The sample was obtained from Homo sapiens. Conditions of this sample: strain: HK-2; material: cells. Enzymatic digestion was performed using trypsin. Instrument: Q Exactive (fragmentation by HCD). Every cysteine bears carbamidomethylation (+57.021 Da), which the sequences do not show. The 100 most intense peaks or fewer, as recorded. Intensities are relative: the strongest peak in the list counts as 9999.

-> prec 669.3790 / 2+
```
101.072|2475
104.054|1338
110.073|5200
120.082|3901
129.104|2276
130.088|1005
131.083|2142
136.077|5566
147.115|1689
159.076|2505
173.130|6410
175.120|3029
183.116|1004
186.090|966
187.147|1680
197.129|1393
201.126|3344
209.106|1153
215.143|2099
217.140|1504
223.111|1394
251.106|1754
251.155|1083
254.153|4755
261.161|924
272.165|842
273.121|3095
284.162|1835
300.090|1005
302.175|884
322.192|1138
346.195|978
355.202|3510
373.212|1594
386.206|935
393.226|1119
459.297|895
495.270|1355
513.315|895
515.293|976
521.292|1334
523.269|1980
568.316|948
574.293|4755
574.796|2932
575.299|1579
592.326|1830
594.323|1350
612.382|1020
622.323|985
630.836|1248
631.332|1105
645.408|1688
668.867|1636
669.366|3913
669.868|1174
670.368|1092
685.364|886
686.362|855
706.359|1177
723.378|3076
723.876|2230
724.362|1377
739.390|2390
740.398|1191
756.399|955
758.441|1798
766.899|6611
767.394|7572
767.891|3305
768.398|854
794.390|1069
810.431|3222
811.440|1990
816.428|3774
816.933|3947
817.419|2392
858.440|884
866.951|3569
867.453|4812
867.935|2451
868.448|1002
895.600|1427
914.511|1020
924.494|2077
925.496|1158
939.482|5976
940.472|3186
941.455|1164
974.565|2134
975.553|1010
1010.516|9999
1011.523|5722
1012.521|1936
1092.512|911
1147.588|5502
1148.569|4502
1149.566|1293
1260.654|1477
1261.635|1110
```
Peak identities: 101.072: immonium Q; 129.104: y1-H2O; 130.088: y1-NH3; 136.077: immonium Y; 147.115: y1; 201.126: y2-NH3; 223.111: a2; 251.106: b2; 459.297: y4; 645.408: y6; 974.565: y9
Best match: YSLSELSVLQAK
Confidence in the match: high
Mods: none; Elemental formula: C60H100N14O20; Calculated monoisotopic mass: 1336.7238 Da; Precursor mass error: +14.7 ppm; Cleavages seen: 5 of 11; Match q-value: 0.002; From protein: SH3 domain-binding protein 4 (SH3BP4, Q9P0V3); Location: 245-256; Species: Homo sapiens; Measured neutral mass: 1336.743 Da; Specificity: one end was not made by the enzyme